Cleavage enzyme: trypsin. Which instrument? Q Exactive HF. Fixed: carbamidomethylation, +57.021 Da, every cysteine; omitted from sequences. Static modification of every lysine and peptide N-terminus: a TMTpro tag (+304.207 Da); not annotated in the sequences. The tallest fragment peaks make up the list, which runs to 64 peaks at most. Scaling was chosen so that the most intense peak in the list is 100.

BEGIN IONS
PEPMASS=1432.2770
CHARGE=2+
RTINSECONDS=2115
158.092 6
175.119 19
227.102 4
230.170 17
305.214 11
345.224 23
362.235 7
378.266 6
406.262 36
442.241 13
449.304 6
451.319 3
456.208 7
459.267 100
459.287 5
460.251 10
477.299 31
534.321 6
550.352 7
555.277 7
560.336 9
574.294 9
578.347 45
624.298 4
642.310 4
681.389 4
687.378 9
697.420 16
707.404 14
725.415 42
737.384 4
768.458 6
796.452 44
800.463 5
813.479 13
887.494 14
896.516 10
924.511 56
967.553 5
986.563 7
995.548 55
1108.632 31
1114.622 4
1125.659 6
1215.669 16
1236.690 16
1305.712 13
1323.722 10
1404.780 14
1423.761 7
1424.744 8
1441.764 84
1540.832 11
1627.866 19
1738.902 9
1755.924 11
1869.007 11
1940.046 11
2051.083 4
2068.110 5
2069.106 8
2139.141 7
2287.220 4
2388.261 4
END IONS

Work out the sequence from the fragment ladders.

Taking the precursor at m/z 1432.2770 with its charge of 2+, we get a neutral mass of 2862.539 Da.

y ions read from the C-terminal end; the starting point is water plus a proton (19.018):
y1 175.119: +156.101 = R
y3 345.224: +170.105 = a gap that could be A + V, or G + L/I
y4 459.267: +114.043 = N
y5 574.294: +115.027 = D
y6 687.378: +113.084 = L/I
y7 800.463: +113.085 = L/I
y8 887.494: +87.031 = S
y9 986.563: +99.069 = V
y10 1114.622: +128.059 = Q
y11 1215.669: +101.047 = T
y13 1441.764: +226.095 = a gap that could be E + P
y14 1540.832: +99.068 = V
y15 1627.866: +87.034 = S
y16 1755.924: +128.058 = Q
y17 1869.007: +113.083 = L/I
y18 1940.046: +71.039 = A
y19 2068.110: +128.064 = Q
y20 2139.141: +71.031 = A
Mass difference, last y ion to MH+: 724.41 = a gap, not read here

b-ion ladder, read starting at the N-terminus, from a single proton (1.007):
b1 406.262: +405.255 = T with the terminal +304.21
b2 477.299: +71.037 = A
b3 578.347: +101.048 = T
b4 725.415: +147.068 = F
b5 796.452: +71.037 = A
b6 924.511: +128.059 = Q
b7 995.548: +71.037 = A
b8 1108.632: +113.084 = L/I
b9 1236.690: +128.058 = Q
b10 1323.722: +87.032 = S

These steps get as far as TATFAQALQSV{226.095}TQVSLLDN{170.105}R, leaving the gaps open. Read L as L or I.

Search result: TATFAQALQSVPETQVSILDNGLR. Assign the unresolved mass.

PE weighs 226.095, for the gap of 226.095.
GL weighs 170.106, for the gap of 170.105.
Peptide mass: 2862.541 Da (calculated).

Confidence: 99%
Fragment assignments:
| m/z | ion |
|---|---|
| 459.267 | y4 |
| 1441.764 | y13 |
| 924.511 | b6 |
| 995.548 | b7 |
| 578.347 | b3 |
| 796.452 | b5 |
| 725.415 | b4 |
| 406.262 | b1 |
| 477.299 | b2 |
| 1108.632 | b8 |
| 345.224 | y3 |
| 1627.866 | y15 |
| 175.119 | y1 |
| 1236.690 | b9 |
| 1215.669 | y11 |
| 697.420 | a4 |
| 1404.780 | b11-H2O |
| 707.404 | b4-H2O |
| 887.494 | y8 |
| 442.241 | y4-NH3 |
| 1305.712 | b10-H2O |
| 1940.046 | y18 |
| 1869.007 | y17 |
| 1540.832 | y14 |
| 305.214 | intact tag |
| 1755.924 | y16 |
| 1323.722 | b10 |
| 896.516 | a6 |
| 574.294 | y5 |
| 687.378 | y6 |
| 1738.902 | y16-NH3 |
| 560.336 | b3-H2O |
| 1424.744 | y13-NH3 |
| 2069.106 | y19 13C |
| 1423.761 | precursor-NH3++ |
| 555.277 | internal-PETQV |
| 550.352 | a3 |
| 986.563 | y9 |
| 456.208 | internal-PETQ |
| 2139.141 | y20 |
| 768.458 | a5 |
| 449.304 | a2 |
| 378.266 | a1 |
| 158.092 | y1-NH3 |
| 967.553 | a7 |
| 459.287 | b2-H2O |
| 800.463 | y7 |
| 2068.110 | y19 |
| 1114.622 | y10 |
| 2051.083 | y19-NH3 |
| 2388.261 | b20-NH3 |
| 227.102 | internal-PE |
| 642.310 | internal-PETQVS |